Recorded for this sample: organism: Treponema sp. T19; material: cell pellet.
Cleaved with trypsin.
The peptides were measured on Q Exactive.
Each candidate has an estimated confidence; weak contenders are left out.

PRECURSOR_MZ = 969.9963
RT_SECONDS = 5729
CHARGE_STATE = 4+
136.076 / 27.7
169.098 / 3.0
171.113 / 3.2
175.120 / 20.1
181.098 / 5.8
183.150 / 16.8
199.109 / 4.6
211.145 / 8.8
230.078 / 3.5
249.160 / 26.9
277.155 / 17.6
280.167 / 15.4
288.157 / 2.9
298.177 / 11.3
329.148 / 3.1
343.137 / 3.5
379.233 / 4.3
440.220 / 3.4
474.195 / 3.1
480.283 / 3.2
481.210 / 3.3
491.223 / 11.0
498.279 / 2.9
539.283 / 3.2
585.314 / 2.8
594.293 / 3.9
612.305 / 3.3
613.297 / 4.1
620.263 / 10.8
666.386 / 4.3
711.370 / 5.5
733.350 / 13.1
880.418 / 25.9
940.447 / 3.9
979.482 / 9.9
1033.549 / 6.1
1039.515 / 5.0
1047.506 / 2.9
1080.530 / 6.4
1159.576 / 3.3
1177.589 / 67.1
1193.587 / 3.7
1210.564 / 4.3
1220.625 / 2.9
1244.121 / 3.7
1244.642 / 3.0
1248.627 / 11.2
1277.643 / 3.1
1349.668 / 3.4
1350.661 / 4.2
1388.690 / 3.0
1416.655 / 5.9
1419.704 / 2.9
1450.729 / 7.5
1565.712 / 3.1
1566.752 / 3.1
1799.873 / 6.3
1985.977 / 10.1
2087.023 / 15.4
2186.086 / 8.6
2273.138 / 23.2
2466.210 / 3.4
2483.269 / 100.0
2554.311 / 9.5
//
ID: IYYTAVDNVGNLAPISVTSVIVDTTAPTVFIENSDR with a sodium ion in place of a proton (+21.982 Da) (unlocalised)
P(correct): 0.90
Runners-up: none
Observed mass: 3875.956 Da
Labelled peaks:
136.076	imm. Y
169.098	internal AP
171.113	internal AV
175.120	y(1)
181.098	internal PT-H2O
183.150	internal PI-CO
199.109	internal PT
211.145	internal PI
230.078	internal DN
249.160	a(2)
277.155	b(2)
280.167	internal PIS-H2O
288.157	internal SVT
298.177	internal PIS
329.148	internal VDN
440.220	b(3)
474.195	y(4)-NH3
491.223	y(4)
594.293	b(5)-H2O
612.305	b(5)
620.263	y(5)
711.370	b(6)
733.350	y(6)
880.418	y(7)
940.447	b(8)
979.482	y(8)
1039.515	b(9)
1080.530	y(9)
1159.576	y(10)-H2O
1177.589	y(10)
1210.564	b(11)
1248.627	y(11)
1277.643	y(24)^2
1349.668	y(12)
1350.661	y(12) iso1
1450.729	y(13)
1799.873	y(16)
1985.977	y(18)
2087.023	y(19)
2186.086	y(20)
2273.138	y(21)
2466.210	y(23)-NH3
2483.269	y(23)
2554.311	y(24)